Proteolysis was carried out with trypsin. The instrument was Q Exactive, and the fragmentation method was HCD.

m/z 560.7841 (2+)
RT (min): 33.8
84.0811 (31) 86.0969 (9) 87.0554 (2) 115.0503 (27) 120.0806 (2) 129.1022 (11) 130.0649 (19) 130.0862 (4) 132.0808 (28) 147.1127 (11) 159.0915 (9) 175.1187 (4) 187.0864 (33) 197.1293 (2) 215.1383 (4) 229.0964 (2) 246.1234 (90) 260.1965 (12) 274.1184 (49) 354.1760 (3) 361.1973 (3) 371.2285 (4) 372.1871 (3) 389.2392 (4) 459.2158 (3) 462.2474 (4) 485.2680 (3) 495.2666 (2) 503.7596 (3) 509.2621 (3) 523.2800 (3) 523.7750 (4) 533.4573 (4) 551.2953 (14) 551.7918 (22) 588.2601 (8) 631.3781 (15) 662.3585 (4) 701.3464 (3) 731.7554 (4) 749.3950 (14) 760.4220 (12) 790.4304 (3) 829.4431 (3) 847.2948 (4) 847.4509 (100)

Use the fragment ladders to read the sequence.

The precursor appears at m/z 560.7841 with charge 2+; its neutral mass is 1119.554 Da.

The y-ion series, read from the C-terminus, with a start of 19.018 (water plus a proton):
y1 147.1127: +128.0949 = K
y2 260.1965: +113.0838 = L/I
y3 389.2392: +129.0427 = E
y(n) 631.3781: +242.1389 = a mass that would fit E + L/I, or K + N
y(n) 760.4220: +129.0439 = E
y(n) 847.4509: +87.0289 = S
From the last y ion to the whole peptide (MH+): 273.11 = a mass that would fit C(+57.02) + L/I, or S + W

Reading, N- to C-terminus: [gap 273.11]SE[gap 242.1389]ELK (unresolved stretches are given as masses). Any L could be I.

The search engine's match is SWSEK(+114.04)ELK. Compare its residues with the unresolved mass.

- SW: calculated 273.111, observed 273.11
- K(+114.04): calculated 242.138, observed 242.1389
The whole peptide comes to 1119.556 Da, against 1119.554 measured.

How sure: almost certain, 99%
Assignments: 847.4509 -> y6; 246.1234 -> a2; 274.1184 -> b2; 84.0811 -> imm K-NH3; 631.3781 -> y4; 760.4220 -> y5; 260.1965 -> y2; 147.1127 -> y1; 129.1022 -> y1-H2O; 159.0915 -> imm W; 86.0969 -> imm L/I; 588.2601 -> int(SEK(+114.04)E); 130.0862 -> y1-NH3; 371.2285 -> y3-H2O; 389.2392 -> y3; 372.1871 -> int(EK(+114.04)); 829.4431 -> y6-H2O; 354.1760 -> int(EK(+114.04)-H2O); 485.2680 -> int(K(+114.04)EL); 459.2158 -> int(SEK(+114.04))